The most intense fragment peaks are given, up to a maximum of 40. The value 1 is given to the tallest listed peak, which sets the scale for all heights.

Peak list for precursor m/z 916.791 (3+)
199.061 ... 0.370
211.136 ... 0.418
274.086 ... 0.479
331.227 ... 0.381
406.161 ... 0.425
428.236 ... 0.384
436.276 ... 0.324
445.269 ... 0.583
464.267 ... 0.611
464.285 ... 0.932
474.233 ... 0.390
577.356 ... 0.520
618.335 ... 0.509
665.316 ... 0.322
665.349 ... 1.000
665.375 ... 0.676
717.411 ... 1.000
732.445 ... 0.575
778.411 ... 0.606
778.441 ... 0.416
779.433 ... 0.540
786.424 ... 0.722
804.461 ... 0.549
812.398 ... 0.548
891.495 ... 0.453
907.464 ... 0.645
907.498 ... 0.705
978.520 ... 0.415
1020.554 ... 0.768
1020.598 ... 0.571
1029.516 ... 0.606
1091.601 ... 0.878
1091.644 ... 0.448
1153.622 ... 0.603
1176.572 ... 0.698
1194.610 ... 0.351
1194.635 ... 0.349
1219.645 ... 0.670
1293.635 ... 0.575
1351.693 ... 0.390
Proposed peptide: NMPLIPGVSSSSEVMQALELGYNALK
Posterior probability: 90%
PTMs: none; Calculated monoisotopic mass: 2747.3874 Da; Intensity explained: 25%; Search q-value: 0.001; Neutral mass: 2747.351 Da
Ion assignments:
| m/z | ion |
|---|---|
| 331.227 | y3 |
| 445.269 | y4 |
| 665.349 | y6 |
| 778.441 | y7 |
| 907.464 | y8 |
| 1020.554 | y9 |
| 1091.601 | y10 |
| 1194.610 | y23-H2O++ |
| 1219.645 | y11 |

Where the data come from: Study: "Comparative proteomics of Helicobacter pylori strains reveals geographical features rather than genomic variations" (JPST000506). Sample conditions: organism: Helicobacter pylori. Protein digestion was performed with trypsin.